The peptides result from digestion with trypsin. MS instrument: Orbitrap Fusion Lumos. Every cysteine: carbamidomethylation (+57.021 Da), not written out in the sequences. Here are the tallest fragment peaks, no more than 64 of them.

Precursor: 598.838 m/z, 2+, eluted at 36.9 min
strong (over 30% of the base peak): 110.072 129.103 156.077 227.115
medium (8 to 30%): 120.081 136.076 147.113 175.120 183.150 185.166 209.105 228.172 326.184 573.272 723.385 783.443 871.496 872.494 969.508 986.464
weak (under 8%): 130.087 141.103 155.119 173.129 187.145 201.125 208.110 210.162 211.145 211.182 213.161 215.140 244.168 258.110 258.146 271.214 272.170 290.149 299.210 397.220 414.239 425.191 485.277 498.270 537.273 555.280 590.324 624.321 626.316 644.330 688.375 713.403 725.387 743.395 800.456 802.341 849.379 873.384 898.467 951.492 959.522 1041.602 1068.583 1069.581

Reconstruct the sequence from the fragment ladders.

The neutral mass of the precursor (m/z 598.838, 2+) is 1195.661 Da.

Here is the y series, read from the C-terminus and starting from water plus a proton (19.018):
y1 156.077: +137.059 = H
y2 227.115: +71.038 = A
y3 326.184: +99.069 = V
y4 397.220: +71.036 = A
y5 498.270: +101.050 = T
y? 783.443: +285.173 = a gap of unknown composition
y? 898.467: +115.024 = D
y? 969.508: +71.041 = A
y? 1068.583: +99.075 = V
Step from the last y ion to MH+: 128.09 = K

b ions, from the N-terminus, starting at a proton (1.007):
b2 228.172: +227.165 = possibly K + V
b3 299.210: +71.038 = A
b4 414.239: +115.029 = D
b5 485.277: +71.038 = A
b? 800.456: +315.179 = a gap of unknown composition
b? 871.496: +71.040 = A
b? 1041.602: +170.106 = possibly A + V, or G + L/I
From the last b ion up to MH+ less water: 137.06 = H

Joining the ladders at b 485.277 and y 498.270: 214.13 = possibly L/I + T

Putting the steps together: KVADA(214.13 Da)TAVAH. This is not a full sequence.

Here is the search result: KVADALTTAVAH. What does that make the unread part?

- LT: calculated 214.132, observed 214.13
Its calculated mass is 1195.656 Da, and the precursor gives 1195.661.

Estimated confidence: 99%
Marked peaks: 156.077 = y1, 227.115 = y2, 326.184 = y3, 397.220 = y4, 498.270 = y5, 783.443 = y8, 898.467 = y9, 969.508 = y10, 1068.583 = y11, 228.172 = b2, 299.210 = b3, 414.239 = b4, 485.277 = b5, 800.456 = b8, 871.496 = b9, 1041.602 = b11, 209.105 = y2-H2O, 951.492 = y10-H2O, 210.162 = b2-H2O, 211.145 = b2-NH3, 271.214 = a3, 590.324 = precursor-NH3 2+, 187.145 = int(LT-CO), 215.140 = int(LT), 258.110 = int(ADA), 110.072 = H immonium, 872.494 = b9 M+1, 1069.581 = y11 M+1